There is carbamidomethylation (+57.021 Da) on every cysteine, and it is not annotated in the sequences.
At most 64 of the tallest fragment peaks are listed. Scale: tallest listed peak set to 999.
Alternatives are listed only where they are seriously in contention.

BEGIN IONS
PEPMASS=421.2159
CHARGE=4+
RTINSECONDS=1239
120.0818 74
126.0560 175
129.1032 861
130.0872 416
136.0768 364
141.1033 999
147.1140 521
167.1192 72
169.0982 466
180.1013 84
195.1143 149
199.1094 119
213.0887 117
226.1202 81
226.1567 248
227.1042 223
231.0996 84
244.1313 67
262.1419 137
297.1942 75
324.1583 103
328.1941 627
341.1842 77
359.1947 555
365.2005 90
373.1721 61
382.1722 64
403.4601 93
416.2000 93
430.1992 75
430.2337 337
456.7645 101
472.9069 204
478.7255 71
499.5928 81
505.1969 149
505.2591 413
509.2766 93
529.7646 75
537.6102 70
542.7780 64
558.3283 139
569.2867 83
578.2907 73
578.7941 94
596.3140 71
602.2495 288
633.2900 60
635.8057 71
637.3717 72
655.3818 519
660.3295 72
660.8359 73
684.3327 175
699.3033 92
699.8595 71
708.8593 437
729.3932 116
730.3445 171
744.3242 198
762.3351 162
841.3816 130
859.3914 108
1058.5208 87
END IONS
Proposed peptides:
1) APPPEYDKEPKAPDK (99%)
PTMs: none | Molecular formula: C76H116N18O25 | Monoisotopic mass: 1680.8359 Da | Mass error: -0.8 ppm | Bonds covered: 11 of 14 | Observed mass: 1680.834 Da | Stretches of unproven order: E5-D7, K8-E9
Annotation: a2 141.10 | y1-18 129.10 | y6^2+ 328.19 | y3 359.19 | y1 147.11 | y6 655.38 | b2 169.10 | y12^2+ 708.86 | y1-17 130.09 | y13^3+ 505.26 | imm(Y) 136.08 | y4 430.23 | internal PPEYD 602.25 | internal PK 226.16 | internal PE 227.10 | y12^3+ 472.91 | internal PPEYDK 730.34 | internal PEYDKE 762.34 | internal PEYD 505.20 | internal PP 195.11 | y5 558.33 | y2 262.14 | internal PE-28 199.11 | internal PD 213.09 | internal PPE 324.16 | y8^2+ 456.76 | y14^4+ 403.46 | internal PKAPD 509.28 | internal PPPEYD 699.30 | y3^2+ 180.10 | y3-18 341.18 | internal PKA 297.19 | y11^2+ isotope 660.84 | y6-18 637.37 | y11^2+ 660.33 | internal PP-28 167.12 | y12-18^2+ 699.86 | y14^3+ 537.61 | y2-18 244.13 | internal DKE 373.17 | internal PEYDK 633.29

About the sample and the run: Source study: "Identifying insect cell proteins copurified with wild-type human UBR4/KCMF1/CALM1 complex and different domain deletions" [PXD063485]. Sample: Trichoplusia ni. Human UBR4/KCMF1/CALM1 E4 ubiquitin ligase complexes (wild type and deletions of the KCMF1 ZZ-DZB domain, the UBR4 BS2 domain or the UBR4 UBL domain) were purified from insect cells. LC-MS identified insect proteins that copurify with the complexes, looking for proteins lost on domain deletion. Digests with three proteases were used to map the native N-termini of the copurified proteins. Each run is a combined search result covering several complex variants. The sample: strain: High Five cells; material: purified recombinant human UBR4/KCMF1/CALM1 complex with copurified insect proteins; extract: HisTrap affinity and size-exclusion purification. Protease for the digest: trypsin. Fragment spectra were generated by HCD and measured on Orbitrap Exploris 480.